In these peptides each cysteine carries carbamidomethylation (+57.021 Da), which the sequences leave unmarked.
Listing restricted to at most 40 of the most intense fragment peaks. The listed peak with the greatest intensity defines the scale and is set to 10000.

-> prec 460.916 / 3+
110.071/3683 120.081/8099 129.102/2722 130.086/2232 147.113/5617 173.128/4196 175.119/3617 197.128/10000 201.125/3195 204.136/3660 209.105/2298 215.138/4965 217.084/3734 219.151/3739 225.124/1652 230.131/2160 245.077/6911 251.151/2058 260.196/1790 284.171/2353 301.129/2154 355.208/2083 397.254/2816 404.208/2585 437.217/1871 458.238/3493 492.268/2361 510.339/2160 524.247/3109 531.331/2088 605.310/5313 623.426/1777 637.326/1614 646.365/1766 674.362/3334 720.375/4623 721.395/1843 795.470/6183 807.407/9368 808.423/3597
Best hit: EIDEVGDLLHLK
How sure: 0.99
Formula: C61H101N15O21
Calculated mass: 1379.7296 Da
Explained intensity: 25%
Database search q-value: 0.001
Observed mass: 1379.726 Da
Order taken from the database: E1-V5, G6-D7
Explained peaks: 110.07 [immonium H]; 129.10 [y1-H2O]; 130.09 [y1-NH3]; 147.11 [y1]; 215.14 [a2]; 225.12 [b2-H2O]; 260.20 [y2]; 397.25 [y3]; 510.34 [y4]; 623.43 [y5]; 795.47 [y7]

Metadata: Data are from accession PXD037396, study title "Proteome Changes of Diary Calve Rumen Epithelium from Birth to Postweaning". Origin (species): Bos taurus. Digestion of the proteins employed trypsin. Instrument: Q Exactive HF; fragmentation: HCD.